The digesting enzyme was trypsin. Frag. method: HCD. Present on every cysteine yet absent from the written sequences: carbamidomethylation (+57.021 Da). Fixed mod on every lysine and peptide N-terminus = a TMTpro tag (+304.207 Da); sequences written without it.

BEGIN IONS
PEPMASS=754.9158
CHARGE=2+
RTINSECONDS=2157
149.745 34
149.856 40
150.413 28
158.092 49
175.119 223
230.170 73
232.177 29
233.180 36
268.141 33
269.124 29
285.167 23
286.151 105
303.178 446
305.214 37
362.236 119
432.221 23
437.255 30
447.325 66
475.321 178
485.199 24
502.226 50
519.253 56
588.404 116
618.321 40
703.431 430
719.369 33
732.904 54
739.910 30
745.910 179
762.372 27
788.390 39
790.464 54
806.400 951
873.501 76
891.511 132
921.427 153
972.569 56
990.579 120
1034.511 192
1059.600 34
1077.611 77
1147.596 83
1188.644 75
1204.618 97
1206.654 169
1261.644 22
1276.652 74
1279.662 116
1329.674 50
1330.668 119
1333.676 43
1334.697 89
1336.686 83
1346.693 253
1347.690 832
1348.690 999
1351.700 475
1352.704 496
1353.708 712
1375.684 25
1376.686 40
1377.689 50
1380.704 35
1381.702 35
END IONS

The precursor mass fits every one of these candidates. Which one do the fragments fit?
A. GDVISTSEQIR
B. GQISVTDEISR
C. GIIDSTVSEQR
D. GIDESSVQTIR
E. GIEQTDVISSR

C. Compare the matched b and y ions: 4 for A, 4 for B, 19 for C, 6 for D and 6 for E.

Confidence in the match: 99%
Matched peaks: 175.119 y1, 303.178 y2, 432.221 y3, 519.253 y4, 618.321 y5, 719.369 y6, 806.400 y7, 921.427 y8, 1034.511 y9, 1147.596 y10, 362.236 b1, 475.321 b2, 588.404 b3, 703.431 b4, 790.464 b5, 891.511 b6, 990.579 b7, 1077.611 b8, 1206.654 b9, 158.092 y1-NH3, 285.167 y2-H2O, 286.151 y2-NH3, 502.226 y4-NH3, 788.390 y7-H2O, 873.501 b6-H2O, 972.569 b7-H2O, 1059.600 b8-H2O, 1188.644 b9-H2O, 447.325 a2, 745.910 p-H2O^2, 305.214 intact tag